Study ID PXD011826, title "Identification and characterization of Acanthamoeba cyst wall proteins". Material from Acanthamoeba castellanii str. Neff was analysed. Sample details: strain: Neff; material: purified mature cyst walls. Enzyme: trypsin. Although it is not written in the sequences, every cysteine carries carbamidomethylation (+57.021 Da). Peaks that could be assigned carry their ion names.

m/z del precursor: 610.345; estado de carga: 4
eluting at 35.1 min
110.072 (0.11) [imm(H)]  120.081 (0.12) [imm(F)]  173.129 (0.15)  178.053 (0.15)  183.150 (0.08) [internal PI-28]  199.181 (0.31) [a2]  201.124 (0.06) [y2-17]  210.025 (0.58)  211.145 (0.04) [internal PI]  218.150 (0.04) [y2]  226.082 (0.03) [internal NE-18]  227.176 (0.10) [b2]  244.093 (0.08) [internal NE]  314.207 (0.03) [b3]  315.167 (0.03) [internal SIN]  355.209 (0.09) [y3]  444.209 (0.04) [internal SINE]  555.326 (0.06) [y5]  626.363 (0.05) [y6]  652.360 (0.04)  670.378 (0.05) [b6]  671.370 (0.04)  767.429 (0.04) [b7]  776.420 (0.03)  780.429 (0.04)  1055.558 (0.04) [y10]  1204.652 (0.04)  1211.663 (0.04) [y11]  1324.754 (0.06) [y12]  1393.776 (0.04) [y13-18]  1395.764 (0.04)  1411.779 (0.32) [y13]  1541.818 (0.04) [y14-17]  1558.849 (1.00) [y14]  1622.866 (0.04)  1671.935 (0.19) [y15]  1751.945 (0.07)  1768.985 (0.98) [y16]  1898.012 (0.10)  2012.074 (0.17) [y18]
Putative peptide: LISINEPIFSLRPFNAASIHAK
Confidence in the match: firm, 99%
Not ruled out: -
Calculated mass: 2437.3482 Da
Share of listed intensity explained: 76%
Protein: C2 domain containing protein (ACA1_077030, L8GL98)
Protein positions: 322-343
Precursor neutral mass: 2437.351 Da